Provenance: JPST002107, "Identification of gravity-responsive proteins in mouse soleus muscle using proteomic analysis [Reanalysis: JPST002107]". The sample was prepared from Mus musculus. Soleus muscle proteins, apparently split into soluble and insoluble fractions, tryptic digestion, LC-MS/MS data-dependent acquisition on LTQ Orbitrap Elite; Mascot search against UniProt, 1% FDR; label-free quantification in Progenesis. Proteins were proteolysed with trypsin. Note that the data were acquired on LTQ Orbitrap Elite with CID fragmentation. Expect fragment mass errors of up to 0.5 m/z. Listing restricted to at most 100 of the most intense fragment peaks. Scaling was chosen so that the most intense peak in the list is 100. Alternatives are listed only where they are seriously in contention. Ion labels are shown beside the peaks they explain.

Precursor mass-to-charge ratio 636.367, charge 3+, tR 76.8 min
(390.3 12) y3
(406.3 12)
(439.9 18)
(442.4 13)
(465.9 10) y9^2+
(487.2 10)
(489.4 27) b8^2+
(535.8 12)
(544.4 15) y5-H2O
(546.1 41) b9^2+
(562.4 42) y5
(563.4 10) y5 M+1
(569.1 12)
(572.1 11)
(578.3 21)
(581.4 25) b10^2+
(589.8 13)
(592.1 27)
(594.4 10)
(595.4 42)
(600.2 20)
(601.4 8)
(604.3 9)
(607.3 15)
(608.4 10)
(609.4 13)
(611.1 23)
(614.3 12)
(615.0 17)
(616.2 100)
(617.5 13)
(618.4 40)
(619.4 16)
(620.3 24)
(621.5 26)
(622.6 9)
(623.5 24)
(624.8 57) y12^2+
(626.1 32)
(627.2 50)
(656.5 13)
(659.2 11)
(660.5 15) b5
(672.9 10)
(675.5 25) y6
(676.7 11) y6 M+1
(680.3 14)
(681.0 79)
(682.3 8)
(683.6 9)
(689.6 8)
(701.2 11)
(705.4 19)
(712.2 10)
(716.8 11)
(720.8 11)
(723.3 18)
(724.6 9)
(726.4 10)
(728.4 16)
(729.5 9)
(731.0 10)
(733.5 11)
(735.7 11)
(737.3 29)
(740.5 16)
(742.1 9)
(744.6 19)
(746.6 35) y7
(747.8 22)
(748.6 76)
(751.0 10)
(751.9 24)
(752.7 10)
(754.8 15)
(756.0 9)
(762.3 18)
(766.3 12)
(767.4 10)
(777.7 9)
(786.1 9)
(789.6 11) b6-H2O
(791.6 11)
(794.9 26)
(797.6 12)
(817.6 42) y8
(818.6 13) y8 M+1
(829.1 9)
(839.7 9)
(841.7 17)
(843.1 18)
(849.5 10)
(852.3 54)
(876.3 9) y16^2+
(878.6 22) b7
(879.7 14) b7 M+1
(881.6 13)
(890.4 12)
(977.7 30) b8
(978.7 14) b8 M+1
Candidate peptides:
- RVIQYFAVIAAIGDRSK 0.99
Share of listed intensity explained: 25%
Backbone bonds with an ion: 9 of 16
Protein: Myosin-7 (Myh7, Q91Z83)
Protein positions: 190-206
Precursor neutral mass: 1906.079 Da